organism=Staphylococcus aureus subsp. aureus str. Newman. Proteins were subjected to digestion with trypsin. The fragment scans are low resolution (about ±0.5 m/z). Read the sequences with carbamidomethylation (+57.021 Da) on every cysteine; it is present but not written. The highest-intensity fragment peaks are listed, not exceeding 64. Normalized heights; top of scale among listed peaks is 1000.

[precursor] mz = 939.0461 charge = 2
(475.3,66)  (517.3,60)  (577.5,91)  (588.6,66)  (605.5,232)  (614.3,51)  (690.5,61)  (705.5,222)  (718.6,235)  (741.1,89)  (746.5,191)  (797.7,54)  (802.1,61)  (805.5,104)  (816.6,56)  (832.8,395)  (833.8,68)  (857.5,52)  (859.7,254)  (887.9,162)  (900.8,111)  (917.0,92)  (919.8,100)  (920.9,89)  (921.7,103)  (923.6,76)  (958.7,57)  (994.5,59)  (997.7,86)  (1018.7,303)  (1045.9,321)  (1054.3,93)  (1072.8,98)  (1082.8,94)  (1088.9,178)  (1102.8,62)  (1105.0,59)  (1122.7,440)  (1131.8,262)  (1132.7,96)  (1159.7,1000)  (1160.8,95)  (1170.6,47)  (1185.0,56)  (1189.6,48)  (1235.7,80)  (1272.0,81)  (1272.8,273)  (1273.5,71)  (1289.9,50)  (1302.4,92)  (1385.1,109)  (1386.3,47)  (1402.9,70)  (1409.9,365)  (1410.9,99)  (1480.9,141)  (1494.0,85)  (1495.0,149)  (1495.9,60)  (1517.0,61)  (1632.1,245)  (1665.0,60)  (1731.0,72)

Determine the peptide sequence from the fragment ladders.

The precursor ion at m/z 939.0461 carries charge 2+, so its neutral mass is 1876.078 Da.

We read the y series from the C-terminus, starting from water plus a proton (19.018):
y(n) 475.3: +456.3 = an open gap
y(n) 746.5: +271.2 = a gap consistent with D + R
y(n) 859.7: +113.2 = L/I
y(n) 958.7: +99.0 = V
y(n) 1072.8: +114.1 = N
y(n) 1159.7: +86.9 = S
y(n) 1272.8: +113.1 = L/I
y(n) 1409.9: +137.1 = H
y(n) 1480.9: +71.0 = A
y(n) 1665.0: +184.1 = a gap consistent with A + L/I, or P + S
From: last y ion; to: whole peptide (MH+); difference: 212.1 = a gap consistent with D + P, or L/I + V

b ions, from the N-terminus, starting at a proton (1.007):
b(n) 605.5: +604.5 = an open gap
b(n) 718.6: +113.1 = L/I
b(n) 805.5: +86.9 = S
b(n) 919.8: +114.3 = N
b(n) 1018.7: +98.9 = V
b(n) 1131.8: +113.1 = L/I
b(n) 1289.9: +158.1 = a gap consistent with A + S, or G + T
b(n) 1402.9: +113.0 = L/I
b(n) 1517.0: +114.1 = N
b(n) 1632.1: +115.1 = D
b(n) 1731.0: +98.9 = V
The whole peptide (MH+ - H2O) lies 128.1 above the last b ion, matching K/Q

So far the sequence reads {212.1}{184.1}AHLSNVL{158.1}LNDV(K/Q), with masses in place of the unread parts. Mass does not tell L from I, so L stands for either.

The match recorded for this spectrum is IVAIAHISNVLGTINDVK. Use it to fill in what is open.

212.1 Da is IV, whose residues add up to 212.152.
184.1 Da is AI, whose residues add up to 184.121.
158.1 Da is GT, whose residues add up to 158.069.
The peptide's calculated mass is 1876.078 Da.

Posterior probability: 0.99
Annotation: 475.3 is y4, 746.5 is y7, 859.7 is y8, 958.7 is y9, 1072.8 is y10, 1159.7 is y11, 1272.8 is y12, 1409.9 is y13, 705.5 is y13^2+, 1480.9 is y14, 741.1 is y14^2+, 797.7 is y15^2+, 1665.0 is y16, 605.5 is b6, 718.6 is b7, 805.5 is b8, 919.8 is b9, 1018.7 is b10, 1131.8 is b11, 1289.9 is b13, 1402.9 is b14, 1517.0 is b15, 1632.1 is b16, 816.6 is b16^2+, 1731.0 is b17, 577.5 is a6, 690.5 is a7, 1132.7 is b11 isotope, 1160.8 is y11 isotope, 1410.9 is y13 isotope